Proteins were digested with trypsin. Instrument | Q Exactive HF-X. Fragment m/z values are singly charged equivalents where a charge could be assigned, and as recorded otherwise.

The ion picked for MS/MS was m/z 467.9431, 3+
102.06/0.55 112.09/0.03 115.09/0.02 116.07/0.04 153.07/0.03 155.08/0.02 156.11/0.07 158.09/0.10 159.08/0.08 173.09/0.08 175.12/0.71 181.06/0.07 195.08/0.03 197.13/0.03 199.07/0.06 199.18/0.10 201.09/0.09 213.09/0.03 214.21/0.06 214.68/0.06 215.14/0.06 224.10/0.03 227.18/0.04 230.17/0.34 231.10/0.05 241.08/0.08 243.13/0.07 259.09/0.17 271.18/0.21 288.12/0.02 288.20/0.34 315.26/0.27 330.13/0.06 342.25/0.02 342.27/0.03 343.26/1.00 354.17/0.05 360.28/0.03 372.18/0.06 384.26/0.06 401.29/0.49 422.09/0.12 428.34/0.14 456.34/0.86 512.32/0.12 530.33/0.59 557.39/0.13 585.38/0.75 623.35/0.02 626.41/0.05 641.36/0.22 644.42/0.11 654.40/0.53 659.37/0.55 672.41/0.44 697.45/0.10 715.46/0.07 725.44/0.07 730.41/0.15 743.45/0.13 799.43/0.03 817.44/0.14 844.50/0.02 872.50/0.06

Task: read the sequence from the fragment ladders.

The precursor sits at m/z 467.9431 with charge 3+, so the neutral mass is 1400.807 Da.

Stepping through the y ions from the C-terminus, beginning from water plus a proton (19.018):
y1 175.12: +156.10 = R
y2 288.20: +113.08 = L/I
y3 401.29: +113.09 = L/I
y4 530.33: +129.04 = E
y5 659.37: +129.04 = E
y6 730.41: +71.04 = A
y7 817.44: +87.03 = S
Between the last y ion and the whole peptide (MH+): 584.37 = a gap of unknown composition

Starting from a proton (1.007), the b series reads from the N-terminus:
b1 343.26: +342.25 = L/I with the terminal +229.16
b2 456.34: +113.08 = L/I
b3 585.38: +129.04 = E
b4 672.41: +87.03 = S
b5 743.45: +71.04 = A
b6 872.50: +129.05 = E

The peptide matched here is (+229.16)-LIESAEELIR; its mass is calculated as 1400.808 Da. Note that the steps do not separate L from I.

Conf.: 0.99
Identified fragments: [(102.06, "imm(E)"), (112.09, "imm(R-17)"), (158.09, "y1-17"), (159.08, "SA internal"), (173.09, "AE-28 internal"), (175.12, "y1"), (199.18, "LI-28 internal"), (201.09, "AE internal"), (215.14, "IE-28 internal"), (227.18, "LI internal"), (230.17, "whole tag"), (231.10, "EE-28 internal"), (241.08, "EE-18 internal"), (243.13, "IE internal"), (259.09, "EE internal"), (271.18, "y2-17"), (288.12, "ESA internal"), (288.20, "y2"), (315.26, "a1"), (330.13, "AEE internal"), (343.26, "b1"), (354.17, "EEL-18 internal"), (372.18, "EEL internal"), (384.26, "y3-17"), (401.29, "y3"), (428.34, "a2"), (456.34, "b2"), (512.32, "y4-18"), (530.33, "y4"), (557.39, "a3"), (585.38, "b3"), (641.36, "y5-18"), (644.42, "a4"), (654.40, "b4-18"), (659.37, "y5"), (672.41, "b4"), (715.46, "a5"), (725.44, "b5-18"), (730.41, "y6"), (743.45, "b5"), (799.43, "y7-18"), (817.44, "y7"), (844.50, "a6"), (872.50, "b6")]